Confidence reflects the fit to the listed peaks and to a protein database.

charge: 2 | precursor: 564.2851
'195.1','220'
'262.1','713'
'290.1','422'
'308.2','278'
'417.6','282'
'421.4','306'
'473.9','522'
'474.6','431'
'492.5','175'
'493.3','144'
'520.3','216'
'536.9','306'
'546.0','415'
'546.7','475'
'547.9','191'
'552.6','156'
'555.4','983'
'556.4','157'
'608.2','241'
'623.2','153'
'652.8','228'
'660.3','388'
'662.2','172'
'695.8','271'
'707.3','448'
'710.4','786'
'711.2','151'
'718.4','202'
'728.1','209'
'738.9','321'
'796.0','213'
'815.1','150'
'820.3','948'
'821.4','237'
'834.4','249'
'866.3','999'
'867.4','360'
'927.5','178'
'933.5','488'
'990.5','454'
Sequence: HGIIVAC[+57.0215]DSR
Confidence: confident, 99%
Not ruled out: none found
Cleavages seen: 6 of 9
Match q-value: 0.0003
Measured neutral mass: 1126.556 Da
Matched peaks: b2 (195.1); y2 (262.1); b3-H2O (290.1); b3 (308.2); b4 (421.4); b5 (520.3); precursor-H2O 2+ (555.4); y5 (608.2); y6 (707.3); y7 (820.3); y7 13C (821.4); b8 (866.3); b8 13C (867.4); y8 (933.5); y9 (990.5)

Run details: The material is from Ceratopteris richardii. Sample conditions: run type: fraction series; material: frond extract; extract: native extract, size exclusion chromatography. The digesting enzyme was trypsin. Data acquired on Orbitrap Fusion. The fragment scans are low resolution (about ±0.5 m/z).